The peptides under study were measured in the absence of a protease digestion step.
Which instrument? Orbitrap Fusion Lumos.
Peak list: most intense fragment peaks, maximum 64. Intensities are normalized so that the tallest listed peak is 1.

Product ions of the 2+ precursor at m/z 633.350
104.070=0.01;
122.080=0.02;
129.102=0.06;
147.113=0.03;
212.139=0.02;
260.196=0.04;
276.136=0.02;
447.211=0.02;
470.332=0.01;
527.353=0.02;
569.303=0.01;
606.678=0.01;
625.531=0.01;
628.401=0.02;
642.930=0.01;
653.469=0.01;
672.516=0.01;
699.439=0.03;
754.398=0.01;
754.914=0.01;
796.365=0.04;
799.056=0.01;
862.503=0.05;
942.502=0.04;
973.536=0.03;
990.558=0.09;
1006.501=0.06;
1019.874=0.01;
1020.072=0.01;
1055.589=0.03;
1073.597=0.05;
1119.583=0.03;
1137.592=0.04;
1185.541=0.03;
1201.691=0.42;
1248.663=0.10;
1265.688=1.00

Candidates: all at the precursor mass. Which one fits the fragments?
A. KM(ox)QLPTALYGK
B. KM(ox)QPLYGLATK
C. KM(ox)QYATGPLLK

Answer: C
b and y ions that find a matching peak: 7 for A, 7 for B and 15 for C.

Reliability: secure
Interpreted peaks:
y_1-H2O	129.102
y_1	147.113
b_2-CH4SO	212.139
y_2	260.196
b_2	276.136
b_8 2+	447.211
y_4	470.332
y_5	527.353
y_10 2+	569.303
y_6	628.401
y_7	699.439
b_7	796.365
y_8	862.503
b_9-CH4SO	942.502
y_9-NH3	973.536
y_9	990.558
b_9	1006.501
b_10-CH4SO	1055.589
y_10-CH4SO	1073.597
b_10	1119.583
y_10	1137.592
precursor	1265.688